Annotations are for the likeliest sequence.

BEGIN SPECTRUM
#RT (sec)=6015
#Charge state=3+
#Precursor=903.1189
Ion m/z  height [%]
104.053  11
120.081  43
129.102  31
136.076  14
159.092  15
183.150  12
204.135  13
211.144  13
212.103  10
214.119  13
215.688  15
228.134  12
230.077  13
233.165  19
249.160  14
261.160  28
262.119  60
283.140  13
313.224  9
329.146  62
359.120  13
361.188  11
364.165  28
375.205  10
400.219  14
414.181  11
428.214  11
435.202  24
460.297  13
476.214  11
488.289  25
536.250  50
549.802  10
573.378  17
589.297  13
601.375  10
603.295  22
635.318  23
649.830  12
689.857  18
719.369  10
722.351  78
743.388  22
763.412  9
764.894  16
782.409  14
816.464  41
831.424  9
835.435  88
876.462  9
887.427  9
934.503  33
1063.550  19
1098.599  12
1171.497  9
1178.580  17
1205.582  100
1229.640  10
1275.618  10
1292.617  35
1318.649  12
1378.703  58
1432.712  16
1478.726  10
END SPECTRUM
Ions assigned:
  204.14 y(2) +GK
  364.17 y(3) +C(+57.02)
  435.20 y(4) +A
  536.25 y(5) +T
  635.32 y(6) +V
  722.35 y(7) +S
  835.44 y(8) +L
  934.50 y(9) +V
  1063.55 y(10) +E
  1178.58 y(11) +D
  1292.62 y(12) +N
  1478.73 y(14) +SV
  262.12 b(2) +FN
  361.19 b(3) +V
  476.21 b(4) +D
  589.30 b(5) +L
  816.46 b(7) +KV
  1098.60 b(10) +PNA
  549.80 b(10) 2+
  1229.64 b(11) +M
  887.43 b(16) 2+
  129.10 y(1)-H2O
  400.22 b(7)-NH3 2+
  649.83 b(12)-H2O 2+
  212.10 internal-PN
  214.12 internal-NV
  230.08 internal-ND
  283.14 internal-PNA
  329.15 internal-NVD
  359.12 internal-NDE
  414.18 internal-PNAM
  104.05 Imm-M
  120.08 Imm-F
Hits:
1. FNVDLKVPNAMSVNDEVLSVTAC(+57.02)GK [secure, 99%]
Modifications: carbamidomethylation on C23 | Formula: C116H191N31O39S2 | Intensity explained: 60% | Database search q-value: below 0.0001 | Residues the ladder does not order: F1-N2, K6-V7, P8-A10, S12-V13, G24-K25

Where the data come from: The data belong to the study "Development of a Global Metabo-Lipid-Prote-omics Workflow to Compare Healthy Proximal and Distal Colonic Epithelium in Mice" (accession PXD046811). The biological material was derived from Mus musculus. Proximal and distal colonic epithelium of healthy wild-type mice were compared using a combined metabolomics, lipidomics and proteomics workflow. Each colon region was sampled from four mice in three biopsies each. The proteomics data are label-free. Recorded for this sample: genotype: wild type; health: healthy. Digestion enzyme: trypsin. Fragment spectra were generated by HCD and measured on Q Exactive HF-X.